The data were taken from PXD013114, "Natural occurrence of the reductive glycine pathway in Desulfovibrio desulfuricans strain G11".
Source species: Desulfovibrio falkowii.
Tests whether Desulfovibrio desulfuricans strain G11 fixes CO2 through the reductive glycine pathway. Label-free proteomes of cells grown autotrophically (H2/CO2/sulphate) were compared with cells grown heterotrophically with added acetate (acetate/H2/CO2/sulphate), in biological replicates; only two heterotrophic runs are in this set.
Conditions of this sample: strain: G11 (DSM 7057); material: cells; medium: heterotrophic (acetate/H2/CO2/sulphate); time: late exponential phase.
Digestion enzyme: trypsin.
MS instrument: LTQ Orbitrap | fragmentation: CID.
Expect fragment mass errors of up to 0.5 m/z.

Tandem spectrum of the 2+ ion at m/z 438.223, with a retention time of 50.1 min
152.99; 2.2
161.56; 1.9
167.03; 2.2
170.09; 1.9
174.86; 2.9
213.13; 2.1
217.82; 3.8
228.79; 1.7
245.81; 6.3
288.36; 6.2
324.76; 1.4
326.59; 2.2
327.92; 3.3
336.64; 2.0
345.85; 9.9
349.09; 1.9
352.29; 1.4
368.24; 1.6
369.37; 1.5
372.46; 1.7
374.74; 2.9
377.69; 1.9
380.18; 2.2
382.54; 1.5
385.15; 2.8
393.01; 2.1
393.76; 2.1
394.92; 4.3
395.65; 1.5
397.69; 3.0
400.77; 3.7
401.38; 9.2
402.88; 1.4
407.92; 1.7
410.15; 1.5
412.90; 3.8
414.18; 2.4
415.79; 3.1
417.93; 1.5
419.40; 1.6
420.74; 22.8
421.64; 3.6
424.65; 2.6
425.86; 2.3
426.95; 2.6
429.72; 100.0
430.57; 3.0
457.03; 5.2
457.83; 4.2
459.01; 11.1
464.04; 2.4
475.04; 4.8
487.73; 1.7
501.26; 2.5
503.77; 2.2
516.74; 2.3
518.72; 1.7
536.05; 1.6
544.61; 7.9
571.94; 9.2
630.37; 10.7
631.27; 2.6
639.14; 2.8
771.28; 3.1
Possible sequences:
  NMNDILR | 95%
Chemical formula: C35H62N12O12S
Monoisotopic mass: 874.4331 Da
Bond coverage: 2 of 6
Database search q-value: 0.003
Residues the ladder does not order: N1-M2, N3-D4, I5-R7
Peak assignments:
m/z 401.38: y(3)
m/z 457.03: b(4)-H2O
m/z 475.04: b(4)
m/z 630.37: y(5)
m/z 631.27: y(5) isotope